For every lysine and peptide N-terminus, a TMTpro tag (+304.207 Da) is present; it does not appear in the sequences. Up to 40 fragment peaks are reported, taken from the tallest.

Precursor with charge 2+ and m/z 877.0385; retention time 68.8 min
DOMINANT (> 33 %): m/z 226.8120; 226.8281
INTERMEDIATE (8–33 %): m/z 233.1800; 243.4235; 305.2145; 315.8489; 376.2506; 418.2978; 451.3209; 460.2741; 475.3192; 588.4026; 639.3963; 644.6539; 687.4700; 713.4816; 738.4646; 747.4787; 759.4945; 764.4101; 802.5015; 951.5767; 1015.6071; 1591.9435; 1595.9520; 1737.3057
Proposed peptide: GLIVDGGVVSTK [near certain, 98%]
Mods: only the fixed ones | Error: -1.0 ppm | Cleavages seen: 7 of 11 | Protein: Aerobactin siderophore biosynthesis protein iucA (iucA, Q6MMQ0) | Residues: 247-258 | Organism: Bdellovibrio bacteriovorus | Neutral mass: 1752.062 Da
Annotation:
* 305.2145 = cleaved tag
* 451.3209 = y1
* 475.3192 = b2
* 588.4026 = b3
* 639.3963 = y3
* 687.4700 = b4
* 738.4646 = y4
* 802.5015 = b5
* 951.5767 = y7
* 1015.6071 = b8

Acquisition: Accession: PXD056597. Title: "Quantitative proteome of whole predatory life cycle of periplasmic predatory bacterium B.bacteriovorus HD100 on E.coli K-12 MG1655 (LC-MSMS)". Derived from Bdellovibrio bacteriovorus HD100. Experimental condition: strain: HD100 and K-12 MG1655; material: cell pellet; genotype: wild type; medium: Ca/HEPES buffer. The sample was digested using trypsin. Instrument used: Orbitrap Fusion Lumos.